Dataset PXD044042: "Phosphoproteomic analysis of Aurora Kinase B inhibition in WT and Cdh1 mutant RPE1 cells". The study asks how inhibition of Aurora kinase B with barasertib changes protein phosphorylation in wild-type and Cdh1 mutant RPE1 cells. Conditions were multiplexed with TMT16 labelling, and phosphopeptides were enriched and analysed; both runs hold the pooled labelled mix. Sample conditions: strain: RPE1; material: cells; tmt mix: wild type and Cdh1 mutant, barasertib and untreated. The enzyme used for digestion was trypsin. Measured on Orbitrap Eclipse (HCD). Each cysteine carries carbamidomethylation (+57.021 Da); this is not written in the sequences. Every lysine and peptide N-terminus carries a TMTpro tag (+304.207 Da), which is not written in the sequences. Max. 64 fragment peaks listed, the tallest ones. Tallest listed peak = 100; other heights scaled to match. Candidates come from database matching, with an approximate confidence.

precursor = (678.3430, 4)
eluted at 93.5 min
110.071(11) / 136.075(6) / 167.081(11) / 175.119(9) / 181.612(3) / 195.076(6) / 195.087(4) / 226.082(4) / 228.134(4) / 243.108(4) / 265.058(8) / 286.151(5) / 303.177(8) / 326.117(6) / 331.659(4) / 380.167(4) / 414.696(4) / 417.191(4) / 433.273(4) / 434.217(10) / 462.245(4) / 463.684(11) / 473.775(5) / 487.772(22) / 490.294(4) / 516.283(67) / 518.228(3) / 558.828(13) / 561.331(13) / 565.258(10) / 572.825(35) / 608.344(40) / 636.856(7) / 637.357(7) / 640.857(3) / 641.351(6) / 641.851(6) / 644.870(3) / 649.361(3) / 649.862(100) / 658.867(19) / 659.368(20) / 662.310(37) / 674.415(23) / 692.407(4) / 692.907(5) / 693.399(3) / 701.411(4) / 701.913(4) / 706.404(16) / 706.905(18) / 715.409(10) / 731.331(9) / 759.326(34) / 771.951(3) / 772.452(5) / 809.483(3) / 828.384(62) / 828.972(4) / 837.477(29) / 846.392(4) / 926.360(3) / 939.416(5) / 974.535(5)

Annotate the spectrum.
175.119 y1
303.177 y2
434.217 y3
565.258 y4
662.310 y5
331.659 y5 2+
926.360 y7
463.684 y7 2+
433.273 b1
490.294 b2
561.331 b3
674.415 b4
837.477 b5
974.535 b6
487.772 b6 2+
516.283 b7 2+
572.825 b8 2+
608.344 b9 2+
658.867 b10 2+
715.409 b11 2+
771.951 b12 2+
828.972 b13 2+
286.151 y2-NH3
417.191 y3-NH3
731.331 y6-H3PO4
828.384 y7-H3PO4
414.696 y7-H3PO4 2+
649.862 b10-H2O 2+
706.404 b11-H2O 2+
809.483 a5
195.087 int(HG)
228.134 int(LN)
243.108 int(NQ)
265.058 int(PS(ph))
110.071 Imm-H
136.075 Imm-Y
659.368 b10 2+ isotope
706.905 b11-H2O 2+ isotope
772.452 b12 2+ isotope

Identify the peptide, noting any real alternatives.
QGAIYHGLATLLNQPS(ph)PMMQR (prob. 0.99)

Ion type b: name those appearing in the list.
b1, b2, b3, b4, b5, b6, b7, b8, b9, b10, b11, b12 and b13.

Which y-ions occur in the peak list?
y1, y2, y3, y4, y5 and y7.

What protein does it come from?
Afadin (AFDN, P55196), residues 1092 to 1112.

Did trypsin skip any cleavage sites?
No site was missed.